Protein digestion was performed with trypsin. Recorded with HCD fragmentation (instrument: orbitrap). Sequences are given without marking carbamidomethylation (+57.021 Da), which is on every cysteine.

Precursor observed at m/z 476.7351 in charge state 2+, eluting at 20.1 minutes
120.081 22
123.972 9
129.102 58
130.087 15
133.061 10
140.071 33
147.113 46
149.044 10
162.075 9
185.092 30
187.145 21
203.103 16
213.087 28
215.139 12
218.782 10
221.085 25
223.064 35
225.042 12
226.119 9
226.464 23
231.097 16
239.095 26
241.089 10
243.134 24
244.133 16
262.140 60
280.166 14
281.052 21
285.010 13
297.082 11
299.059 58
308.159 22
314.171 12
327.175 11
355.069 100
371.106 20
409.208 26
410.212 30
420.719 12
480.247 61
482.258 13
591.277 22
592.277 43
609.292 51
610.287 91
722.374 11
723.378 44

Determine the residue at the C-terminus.
Lysine, K.

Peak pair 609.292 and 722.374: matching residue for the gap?
gap=113.082; residue=leucine or isoleucine (L/I); residue mass=113.084

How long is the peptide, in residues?
Its length is 8 residues.

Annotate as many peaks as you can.
147.11	y_1
262.14	y_2
409.21	y_3
480.25	y_4
609.29	y_5
722.37	y_6
231.10	b_2
129.10	y_1-H2O
130.09	y_1-NH3
244.13	y_2-H2O
591.28	y_5-H2O
213.09	b_2-H2O
203.10	a_2
314.17	int. IEA
120.08	imm. F

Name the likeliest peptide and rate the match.
ETIEAFDK (near certain, 99%)

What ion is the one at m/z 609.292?
Ion y_5 is the peak at m/z 609.292: the last 5 residues (EAFDK), charge 1+.